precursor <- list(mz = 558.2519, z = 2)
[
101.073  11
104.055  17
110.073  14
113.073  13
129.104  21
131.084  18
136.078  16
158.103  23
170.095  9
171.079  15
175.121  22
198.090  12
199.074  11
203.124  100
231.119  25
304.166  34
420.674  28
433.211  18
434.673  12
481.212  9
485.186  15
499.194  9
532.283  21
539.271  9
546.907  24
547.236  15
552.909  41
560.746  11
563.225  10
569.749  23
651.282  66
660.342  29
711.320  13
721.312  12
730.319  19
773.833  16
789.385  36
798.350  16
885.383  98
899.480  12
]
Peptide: MVSSGDNYSR
Conf.: good, 90%
PTMs: none
Monoisotopic mass: 1114.4713 Da
Precursor error: +16.1 ppm
Share of listed intensity explained: 34%
Bond coverage: 5 of 9
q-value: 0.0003
Order not fixed by the main ion series: M1-V2, G5-D6, N7-S9
Identified fragments:
104.055 → immonium M
136.078 → immonium Y
175.121 → y1
203.124 → a2
231.119 → b2
539.271 → y4
711.320 → y6
798.350 → y7
885.383 → y8

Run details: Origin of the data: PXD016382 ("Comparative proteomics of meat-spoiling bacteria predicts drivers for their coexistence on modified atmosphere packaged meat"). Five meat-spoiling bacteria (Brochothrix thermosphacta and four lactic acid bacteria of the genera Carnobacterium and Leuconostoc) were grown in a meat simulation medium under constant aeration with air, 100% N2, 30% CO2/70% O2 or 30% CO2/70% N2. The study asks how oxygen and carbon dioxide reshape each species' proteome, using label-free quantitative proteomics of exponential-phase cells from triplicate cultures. Recorded for this sample: material: bacterial cells; medium: meat simulation medium; time: exponential growth phase. enzyme=trypsin. Fragmentation was carried out by HCD, with Q Exactive HF-X as the instrument.